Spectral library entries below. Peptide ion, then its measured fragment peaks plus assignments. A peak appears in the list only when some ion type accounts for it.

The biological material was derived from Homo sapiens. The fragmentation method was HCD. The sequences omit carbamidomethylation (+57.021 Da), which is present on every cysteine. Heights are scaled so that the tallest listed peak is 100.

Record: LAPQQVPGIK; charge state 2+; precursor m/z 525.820
```
129.103 (23) y1-H2O
130.087 (8) y1-NH3
147.113 (14) y1
155.082 (3) int PG
157.134 (14) a2
169.134 (7) int VP-CO
185.129 (7) b2
197.129 (5) int VP
198.124 (6) int PQ-CO
226.119 (25) int PQ
268.166 (3) int PGI
317.220 (3) y3
354.178 (14) int PQQ
385.232 (3) y7 2+
414.272 (44) y4
425.248 (19) y8-NH3 2+
433.760 (100) y8 2+
453.247 (13) int PQQV
469.279 (3) y9 2+
513.342 (8) y5
607.326 (5) int PQQVPG
624.374 (7) y6-NH3
641.399 (23) y6
752.434 (9) y7-NH3
769.460 (15) y7
866.512 (22) y8
```
Reliability: 99%

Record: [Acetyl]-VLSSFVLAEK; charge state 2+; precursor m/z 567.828
```
114.093 (15) a1
120.083 (6) immonium F
142.088 (10) b1
173.131 (9) int LS-CO
201.127 (8) int LS
255.174 (30) b2
276.157 (9) y2
324.194 (9) b3-H2O
347.197 (30) y3
460.282 (30) y4
559.355 (9) y5
706.424 (17) y6
793.457 (75) y7
880.488 (100) y8
993.583 (30) y9
```
Reliability: 99%

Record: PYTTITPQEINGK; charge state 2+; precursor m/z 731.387
```
101.072 (23) immonium Q
102.055 (20) immonium E
129.103 (56) y1-H2O
130.087 (18) y1-NH3
136.076 (53) immonium Y
147.113 (41) y1
187.145 (25) int TI-CO
197.129 (16) int TI-H2O
200.139 (23) int IN-CO
204.134 (17) y2
215.139 (19) int TI
226.120 (14) int PQ
228.135 (15) int IN
233.129 (100) a2
261.124 (59) b2
318.178 (24) y3
344.160 (15) b3-H2O
355.162 (13) int PQE
362.171 (28) b3
445.209 (28) b4-H2O
463.219 (14) b4
558.290 (18) b5-H2O
785.419 (84) y7
886.464 (64) y8
1100.593 (23) y10
1201.649 (35) y11
```
Reliability: 99%

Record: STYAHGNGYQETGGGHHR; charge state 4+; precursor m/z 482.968
```
110.072 (39) immonium H
136.077 (100) immonium Y
161.093 (47) a2
175.120 (34) y1
189.088 (28) b2
209.104 (6) int AH
225.123 (4) y3 2+
230.115 (6) int QE-CO
258.108 (6) int QE
282.144 (6) y5 2+
310.656 (24) y6 2+
312.179 (31) y2
352.174 (7) y7-H2O 2+
361.180 (45) y7 2+
372.167 (9) int YAH
416.695 (27) y8-H2O 2+
425.704 (9) y8 2+
449.238 (8) y3
480.726 (9) y9-H2O 2+
481.217 (54) y9-NH3 2+
502.895 (25) y14 3+
506.263 (6) y4
526.571 (7) y15 3+
563.282 (27) y5
580.926 (9) y16 3+
620.304 (79) y6
676.799 (7) y13-NH3 2+
685.305 (19) y13 2+
721.349 (57) y7
745.323 (9) y14-NH3 2+
753.837 (5) y14 2+
754.337 (6) y14 2+ isotope
788.334 (15) b8
832.391 (8) y8-H2O
850.398 (28) y8
```
Reliability: 99%

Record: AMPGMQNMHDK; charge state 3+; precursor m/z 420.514
```
110.071 (40) immonium H
129.102 (41) y1-H2O
130.086 (29) y1-NH3
147.112 (31) y1
175.089 (100) a2
203.084 (24) b2
262.138 (33) y2
286.121 (12) int MPG
353.155 (22) y9 3+
381.185 (9) y3-H2O
399.198 (40) y3
414.179 (21) int PGMQ
480.701 (23) y8 2+
520.229 (9) y9-H2O 2+
528.222 (9) int PGMQN
529.230 (83) y9 2+
644.279 (25) y5
755.312 (21) y6-NH3
772.339 (20) y6
903.382 (9) y7
960.404 (43) y8
```
Reliability: 99%

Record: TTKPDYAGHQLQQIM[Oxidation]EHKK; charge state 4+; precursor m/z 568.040
```
110.072 (14) immonium H
129.103 (100) y1-H2O
130.087 (22) y1-NH3
136.077 (36) immonium Y
147.114 (14) y1
175.109 (18) a2
203.104 (14) b2
275.209 (9) y2
412.269 (11) y3
479.258 (8) y11 3+
517.518 (8) y17 4+
517.770 (10) y17 4+ isotope
541.315 (10) y4
550.266 (15) b10 2+
552.046 (9) parent-CH4SO 4+
552.296 (11) parent-CH4SO 4+ isotope
552.542 (14) parent-CH4SO 4+ 2nd isotope
563.541 (12) parent-H2O 4+
563.791 (19) parent-NH3 4+
564.040 (16) parent-NH3 4+ isotope
606.808 (13) b11 2+
624.350 (15) y5-CH4SO
641.335 (17) y10-NH3 2+
646.991 (49) y16 3+
670.836 (19) b12 2+
688.348 (26) y5
689.689 (14) y17 3+
734.867 (16) b13 2+
746.896 (9) y12 2+
801.433 (9) y6
863.942 (10) y14 2+
929.495 (8) y7
969.982 (11) y16 2+
```
Reliability: 90%